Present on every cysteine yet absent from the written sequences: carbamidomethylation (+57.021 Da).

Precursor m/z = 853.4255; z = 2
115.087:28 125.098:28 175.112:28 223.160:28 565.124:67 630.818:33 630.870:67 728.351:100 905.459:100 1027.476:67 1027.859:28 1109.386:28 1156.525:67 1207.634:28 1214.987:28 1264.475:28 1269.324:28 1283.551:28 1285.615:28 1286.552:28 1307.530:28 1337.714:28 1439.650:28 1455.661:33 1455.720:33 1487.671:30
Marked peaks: y7 905.459, y10 +ENH 1285.615, y12 +IG 1455.720, y12^2+ 728.351, b9 1027.476, a2 223.160
Possible peptides:
#1 HLIGENHPEFQTQR (0.90)
PTMs: none
Elemental formula: C74H112N24O23
Calculated monoisotopic mass: 1704.8332 Da
Mass error: +1.9 ppm
Matched intensity: 34%
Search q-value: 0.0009
Observed mass: 1704.836 Da
Order taken from the database: H1-L2, I3-G4, E5-H7, P8-E9, F10-R14

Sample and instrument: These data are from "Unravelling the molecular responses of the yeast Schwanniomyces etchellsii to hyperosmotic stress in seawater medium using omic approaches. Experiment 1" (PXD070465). Cells lysed, protein cleaned on 1D SDS-PAGE gel, trypsin digestion; nanoLC C18, 45 min gradient, TripleTOF 6600plus in SWATH mode, spectral library from gel slices. The sample: organism: Schwanniomyces etchellsii; strain: CECT 11406; material: yeast cells. The sample was digested using trypsin. MS/MS acquired on TripleTOF 6600+.